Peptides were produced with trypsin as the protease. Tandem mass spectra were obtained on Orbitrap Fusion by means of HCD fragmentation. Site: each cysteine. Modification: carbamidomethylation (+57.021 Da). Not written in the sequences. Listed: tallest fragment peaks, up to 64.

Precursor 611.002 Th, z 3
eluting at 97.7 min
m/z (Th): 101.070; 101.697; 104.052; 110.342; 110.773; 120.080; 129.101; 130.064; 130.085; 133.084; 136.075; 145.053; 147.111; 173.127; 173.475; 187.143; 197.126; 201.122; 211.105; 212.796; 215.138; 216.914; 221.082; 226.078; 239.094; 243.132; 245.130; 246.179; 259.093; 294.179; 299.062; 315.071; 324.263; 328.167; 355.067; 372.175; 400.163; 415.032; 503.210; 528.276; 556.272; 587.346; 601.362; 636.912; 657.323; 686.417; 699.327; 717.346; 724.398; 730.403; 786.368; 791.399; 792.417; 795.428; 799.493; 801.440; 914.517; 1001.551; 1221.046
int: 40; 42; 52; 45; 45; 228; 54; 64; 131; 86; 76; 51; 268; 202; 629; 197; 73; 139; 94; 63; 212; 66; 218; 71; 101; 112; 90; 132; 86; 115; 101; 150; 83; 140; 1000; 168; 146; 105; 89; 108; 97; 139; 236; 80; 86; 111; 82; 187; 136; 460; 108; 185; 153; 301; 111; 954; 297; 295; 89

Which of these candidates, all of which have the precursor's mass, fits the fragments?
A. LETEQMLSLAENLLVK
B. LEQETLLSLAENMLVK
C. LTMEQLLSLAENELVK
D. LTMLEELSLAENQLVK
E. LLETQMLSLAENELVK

D.

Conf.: 0.99
Peaks accounted for:
mz,ion
101.070,immonium Q
104.052,immonium M
129.101,y1-H2O
130.085,y1-NH3
147.111,y1
187.143,a2
197.126,b2-H2O
215.138,b2
246.179,y2
328.167,b3-H2O
372.175,int(LEE)
503.210,int(MLEE)
601.362,y5
699.327,b6-H2O
717.346,b6
730.403,y6
801.440,y7
914.517,y8
1001.551,y9